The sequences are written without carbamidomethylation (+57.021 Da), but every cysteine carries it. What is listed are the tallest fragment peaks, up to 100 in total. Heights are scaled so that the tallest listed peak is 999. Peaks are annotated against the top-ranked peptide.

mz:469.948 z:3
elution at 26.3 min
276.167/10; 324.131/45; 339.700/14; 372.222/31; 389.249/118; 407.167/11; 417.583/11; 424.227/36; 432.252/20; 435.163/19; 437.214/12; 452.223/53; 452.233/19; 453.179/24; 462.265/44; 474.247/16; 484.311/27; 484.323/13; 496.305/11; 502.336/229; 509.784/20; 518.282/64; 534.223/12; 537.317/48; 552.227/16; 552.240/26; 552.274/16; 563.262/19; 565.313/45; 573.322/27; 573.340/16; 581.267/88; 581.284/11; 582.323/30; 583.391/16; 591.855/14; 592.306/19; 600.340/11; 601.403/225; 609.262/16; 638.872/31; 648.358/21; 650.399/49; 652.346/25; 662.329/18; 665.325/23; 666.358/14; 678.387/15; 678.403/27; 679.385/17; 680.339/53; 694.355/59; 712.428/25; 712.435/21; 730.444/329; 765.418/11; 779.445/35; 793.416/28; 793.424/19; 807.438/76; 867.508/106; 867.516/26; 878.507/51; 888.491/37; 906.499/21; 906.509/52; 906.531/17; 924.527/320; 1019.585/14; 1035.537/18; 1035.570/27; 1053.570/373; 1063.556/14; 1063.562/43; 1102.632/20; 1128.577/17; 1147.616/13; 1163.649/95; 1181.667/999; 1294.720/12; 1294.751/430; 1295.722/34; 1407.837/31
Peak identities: 276.167 is y2 +TR, 389.249 is y3 +L, 502.336 is y4 +I, 601.403 is y5 +V, 730.444 is y6 +E, 867.508 is y7 +H, 924.527 is y8 +G, 1053.570 is y9 +E, 1181.667 is y10 +K, 1294.751 is y11 +L, 432.252 is y11^3, 484.311 is b4, 678.387 is b6 +GH, 339.700 is b6^2, 807.438 is b7 +E, 906.509 is b8 +V, 1019.585 is b9 +I, 372.222 is y3-NH3, 484.323 is y4-H2O, 583.391 is y5-H2O, 712.435 is y6-H2O, 1035.570 is y9-H2O, 518.282 is y9-H2O^2, 1163.649 is y10-H2O, 582.323 is y10-H2O^2, 638.872 is y11-H2O^2, 888.491 is b8-H2O, 650.399 is a6, 779.445 is a7, 878.507 is a8, 1407.837 is precursor, 324.131 is internal EGH, 452.223 is internal KEGH
Top hit: LLKEGHEVILTR
P(correct): 99%
Competing matches: none in contention
Formula: C63H110N18O18
Theoretical neutral mass: 1406.8245 Da
Backbone bonds with an ion: 10 of 11
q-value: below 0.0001
Protein match: Response regulator (D1632_14230, A0A3M7LB39)
Protein positions: 20-31
Protein's organism: Chryseobacterium nematophagum
Measured neutral mass: 1406.822 Da

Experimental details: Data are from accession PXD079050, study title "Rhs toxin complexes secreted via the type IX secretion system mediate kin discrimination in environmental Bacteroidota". Sample origin: Chryseobacterium nematophagum. Conditions of this sample: material: culture supernatant (secreted proteins); genotype: wild type; time: overnight culture; extract: TCA precipitation. The protein sample was treated with trypsin for digestion. Note that the instrument was timsTOF HT.